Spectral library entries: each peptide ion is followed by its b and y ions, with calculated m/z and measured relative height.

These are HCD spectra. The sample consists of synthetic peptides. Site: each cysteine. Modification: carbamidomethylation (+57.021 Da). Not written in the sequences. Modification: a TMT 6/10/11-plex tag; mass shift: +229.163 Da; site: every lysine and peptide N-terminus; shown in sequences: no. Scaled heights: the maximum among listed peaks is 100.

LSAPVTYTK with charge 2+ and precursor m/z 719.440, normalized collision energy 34
[343.2543,73%] b1
[376.2757,36%] y1
[430.2863,74%] b2
[469.2814,5%] y6++
[477.3234,33%] y2
[501.3234,98%] b3
[598.3762,7%] b4
[640.3867,28%] y3
[697.4446,43%] b5
[741.4344,39%] y4
[798.4922,14%] b6
[840.5028,6%] y5
[937.5556,100%] y6
[961.5556,9%] b7
[1008.5927,21%] y7
[1062.6033,8%] b8
[1095.6248,44%] y8

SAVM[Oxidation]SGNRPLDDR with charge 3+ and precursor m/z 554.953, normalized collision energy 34
[175.1190,53%] y1
[290.1459,100%] y2
[308.1585,3%] y5++
[317.2022,6%] b1
[386.2090,2%] y6++
[388.2393,17%] b2
[405.1729,3%] y3
[443.2305,1%] y7++
[471.7412,8%] y8++
[487.3078,22%] b3
[515.2573,4%] y9++
[518.2569,3%] y4
[524.7740,3%] b8++
[615.3097,27%] y5
[634.3431,5%] b4
[687.3559,19%] b11++
[721.3752,19%] b5
[744.8693,5%] b12++
[778.3967,1%] b6

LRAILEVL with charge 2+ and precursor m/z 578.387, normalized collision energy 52
[132.1019,48%] y1
[231.1703,35%] y2
[342.2419,74%] b4++
[343.2543,100%] b1
[398.7840,26%] b5++
[463.3052,30%] b6++
[499.3554,70%] b2
[570.3925,52%] b3
[683.4766,52%] b4
[796.5606,26%] b5
[925.6032,13%] b6

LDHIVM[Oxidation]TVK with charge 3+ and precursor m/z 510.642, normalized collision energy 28
[298.1737,41%] b3++
[354.7157,83%] b4++
[362.2173,15%] y4++
[376.2757,51%] y1
[404.2499,54%] b5++
[411.7515,26%] y5++
[458.2812,15%] b2
[475.3441,31%] y2
[477.7676,52%] b6++
[528.2915,19%] b7++
[576.3918,63%] y3
[594.3364,6%] y8++
[595.3401,100%] b3
[708.4242,41%] b4
[723.4272,56%] y4
[807.4926,10%] b5
[822.4957,20%] y5

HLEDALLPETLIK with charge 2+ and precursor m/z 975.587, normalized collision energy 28
[367.2291,23%] b1
[376.2757,40%] y1
[480.3132,20%] b2
[489.3598,11%] y2
[602.4438,5%] y3
[609.3558,17%] b3
[703.4915,9%] y4
[724.3827,46%] b4
[795.4199,16%] b5
[908.5039,38%] b6
[929.5869,100%] y6
[1021.5880,84%] b7
[1042.6710,24%] y7
[1155.7550,8%] y8
[1226.7921,31%] y9
[1341.8191,10%] y10
[1470.8617,9%] y11
[1574.8992,8%] b12
[1583.9458,9%] y12

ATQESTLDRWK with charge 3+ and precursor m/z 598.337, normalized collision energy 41
[301.2073,42%] b1
[359.7317,78%] y3++
[376.2757,91%] y1
[402.2550,42%] b2
[530.3136,58%] b3
[562.3550,100%] y2
[567.8271,18%] y7++
[616.3276,18%] b9++
[659.3562,73%] b4
[696.3777,14%] y9++
[746.3882,47%] b5
[746.9015,25%] y10++
[833.4831,7%] y4
[847.4359,39%] b6
[946.5671,6%] y5
[960.5200,12%] b7
[1075.5469,42%] b8
[1134.6469,9%] y7
[1263.6895,17%] y8

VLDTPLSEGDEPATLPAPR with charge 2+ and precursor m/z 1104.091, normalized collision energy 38
[175.1190,3%] y1
[272.1717,7%] y2
[329.2386,49%] b1
[343.2088,1%] y3
[440.2616,25%] y4
[442.3227,20%] b2
[553.3456,8%] y5
[557.3496,100%] b3
[654.3933,4%] y6
[658.3973,28%] b4
[755.4501,2%] b5
[822.4832,44%] y8
[868.5341,8%] b6
[951.5258,39%] y9
[955.5662,4%] b7
[1066.5527,3%] y10
[1084.6088,4%] b8
[1123.5742,11%] y11
[1141.6302,1%] b9
[1252.6168,3%] y12
[1256.6571,8%] b10
[1339.6488,6%] y13
[1385.6997,6%] b11
[1452.7329,2%] y14
[1549.7856,12%] y15
[1650.8334,7%] y16
[1765.8602,2%] y17
[1878.9443,2%] y18

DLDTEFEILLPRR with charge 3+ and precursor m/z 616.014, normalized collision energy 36
[175.1190,93%] y1
[214.6400,15%] y3++
[271.1821,15%] y4++
[327.7241,15%] y5++
[345.1971,22%] b1
[384.2661,59%] y6++
[428.2728,67%] y3
[448.7874,11%] y7++
[458.2812,15%] b2
[522.3217,37%] y8++
[541.3569,30%] y4
[573.3082,63%] b3
[654.4410,33%] y5
[674.3558,30%] b4
[767.5250,15%] y6
[803.3984,100%] b5
[836.4614,15%] b12++
[896.5676,7%] y7
[950.4669,26%] b6
[1043.6360,4%] y8
[1079.5094,52%] b7
[1192.5935,11%] b8
[1305.6776,4%] b9

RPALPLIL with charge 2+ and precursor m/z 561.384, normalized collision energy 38
[132.1019,4%] y1
[245.1860,13%] y2
[334.2263,10%] b4++
[382.7527,67%] b5++
[386.2713,7%] b1
[439.2947,100%] b6++
[455.3228,4%] y4
[495.8367,40%] b7++
[554.3612,3%] b3
[639.4440,9%] y6
[667.4453,13%] b4
[764.4980,1%] b5
[877.5821,37%] b6
[990.6661,3%] b7

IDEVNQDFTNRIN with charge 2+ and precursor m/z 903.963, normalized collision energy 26
[343.2543,25%] b1
[458.2812,75%] b2
[764.4050,75%] y6
[781.3940,50%] b11++
[837.9361,100%] b12++
[1043.5206,25%] b7

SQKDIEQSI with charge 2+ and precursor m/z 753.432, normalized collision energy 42
[132.1019,4%] y1
[219.1339,4%] y2
[317.2022,10%] b1
[445.2608,8%] b2
[459.2765,100%] b4++
[515.8185,11%] b5++
[580.3398,25%] b6++
[644.3691,11%] b7++
[687.8851,3%] b8++
[917.5457,8%] b4
[1030.6298,1%] b5
[1061.6040,1%] y7
[1159.6724,2%] b6

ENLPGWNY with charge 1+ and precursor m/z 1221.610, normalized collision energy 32
[296.1241,2%] y2
[359.2128,17%] b1
[473.2557,90%] b2
[482.2034,2%] y3
[586.3398,100%] b3
[636.2776,32%] y5
[683.3926,6%] b4
[740.4140,22%] b5
[749.3617,5%] y6
[926.4933,17%] b6
[1040.5363,21%] b7

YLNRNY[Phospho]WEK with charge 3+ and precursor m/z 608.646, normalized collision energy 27
[376.2757,100%] y1
[388.7345,99%] b4++
[393.2336,18%] b1
[445.7559,32%] b5++
[505.3183,71%] y2
[506.3176,32%] b2
[567.2708,56%] b6++
[620.3605,22%] b3
[659.8108,27%] y7++
[660.3104,47%] b7++
[691.3976,55%] y3
[716.3528,40%] y8++
[724.8317,53%] b8++
[934.4273,20%] y4
[1048.4702,34%] y5